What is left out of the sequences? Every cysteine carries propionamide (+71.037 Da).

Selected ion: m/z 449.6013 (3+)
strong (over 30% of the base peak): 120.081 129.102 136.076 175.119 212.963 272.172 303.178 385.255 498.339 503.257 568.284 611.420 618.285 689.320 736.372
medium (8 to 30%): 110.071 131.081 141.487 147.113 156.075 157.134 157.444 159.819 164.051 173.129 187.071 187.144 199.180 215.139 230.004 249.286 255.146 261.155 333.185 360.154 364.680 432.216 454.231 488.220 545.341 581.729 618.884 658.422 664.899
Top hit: RPQADPALLIPR
Certainty: 99%
Chemical formula: C60H103N19O16
Calculated mass: 1345.7830 Da
Error: -0.7 ppm
Explained intensity: 31%
Cleavages seen: 6 of 11
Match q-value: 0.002
Source protein: Translation initiation factor IF-2, mitochondrial (MTIF2, P46198)
Protein positions: 168-179
Protein's organism: Bos taurus
Peak identities:
175.119	y1
272.172	y2
385.255	y3
498.339	y4
611.420	y5
568.284	b5
736.372	b7
255.146	y2-NH3

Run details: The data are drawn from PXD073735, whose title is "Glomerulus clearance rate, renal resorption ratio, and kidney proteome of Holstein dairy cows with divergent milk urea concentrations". The sample material stems from Bos taurus. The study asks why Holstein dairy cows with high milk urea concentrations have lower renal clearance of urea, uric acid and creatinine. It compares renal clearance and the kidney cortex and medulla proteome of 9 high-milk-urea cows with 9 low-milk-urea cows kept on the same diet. The sample: strain: German Holstein; material: kidney cortex and medulla; medium: total mixed ration, 15% crude protein. The protein sample was treated with trypsin for digestion. Measurements were performed with Q Exactive HF as the instrument.